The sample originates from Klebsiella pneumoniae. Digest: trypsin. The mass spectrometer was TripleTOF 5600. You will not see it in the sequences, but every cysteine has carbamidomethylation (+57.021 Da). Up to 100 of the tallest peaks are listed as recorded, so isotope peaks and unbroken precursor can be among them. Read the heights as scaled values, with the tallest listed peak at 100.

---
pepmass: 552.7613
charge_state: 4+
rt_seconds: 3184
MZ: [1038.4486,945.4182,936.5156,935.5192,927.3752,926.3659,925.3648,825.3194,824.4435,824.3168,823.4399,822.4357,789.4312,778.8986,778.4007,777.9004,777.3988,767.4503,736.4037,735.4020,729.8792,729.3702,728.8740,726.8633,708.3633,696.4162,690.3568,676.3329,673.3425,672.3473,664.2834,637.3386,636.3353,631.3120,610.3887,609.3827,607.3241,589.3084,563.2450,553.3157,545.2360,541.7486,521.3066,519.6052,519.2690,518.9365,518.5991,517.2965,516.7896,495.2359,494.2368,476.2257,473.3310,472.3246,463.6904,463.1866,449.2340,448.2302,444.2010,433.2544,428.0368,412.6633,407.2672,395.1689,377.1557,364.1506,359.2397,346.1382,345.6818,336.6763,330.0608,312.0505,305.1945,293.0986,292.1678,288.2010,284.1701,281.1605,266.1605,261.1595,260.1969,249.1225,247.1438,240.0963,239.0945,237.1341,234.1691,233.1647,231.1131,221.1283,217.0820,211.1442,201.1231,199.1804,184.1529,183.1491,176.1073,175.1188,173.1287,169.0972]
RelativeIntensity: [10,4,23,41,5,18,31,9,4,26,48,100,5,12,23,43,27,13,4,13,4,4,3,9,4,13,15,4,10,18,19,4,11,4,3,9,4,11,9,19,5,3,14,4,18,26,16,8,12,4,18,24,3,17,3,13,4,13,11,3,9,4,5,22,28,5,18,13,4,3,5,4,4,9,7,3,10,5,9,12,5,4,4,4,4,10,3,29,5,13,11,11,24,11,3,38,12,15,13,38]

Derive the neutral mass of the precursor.
Result 2207.016 Da; calc: (m/z − 1.00728) × 4.

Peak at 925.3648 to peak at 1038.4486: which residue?
Delta = 113.0838; match: leucine or isoleucine (L/I) (residue mass 113.0841).

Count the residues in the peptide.
The peptide is 18 residues long.

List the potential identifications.
EQHVITVFTDITCGYCHK
Conf.: 99%

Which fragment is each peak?
266.1605: y2-H2O+
284.1701: y2+
345.6818: b6-H2O++
346.1382: internal FTD-H2O
364.1506: internal FTD
377.1557: b3-H2O+
395.1689: b3+
412.6633: y6++
444.2010: y3+
463.1866: y7++
463.6904: y7++ iso1
476.2257: b4-H2O+
494.2368: b4+
495.2359: b4+ iso1
589.3084: b5-H2O+
607.3241: b5+
664.2834: y5+
690.3568: b6-H2O+
708.3633: b6+
789.4312: b7-H2O+
824.3168: y6+
825.3194: y6+ iso1
925.3648: y7+
926.3659: y7+ iso1
927.3752: y7+ iso2
1038.4486: y8+

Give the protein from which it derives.
Thiol:disulfide interchange protein (dsbC, A6TDP7), residues 107 to 124.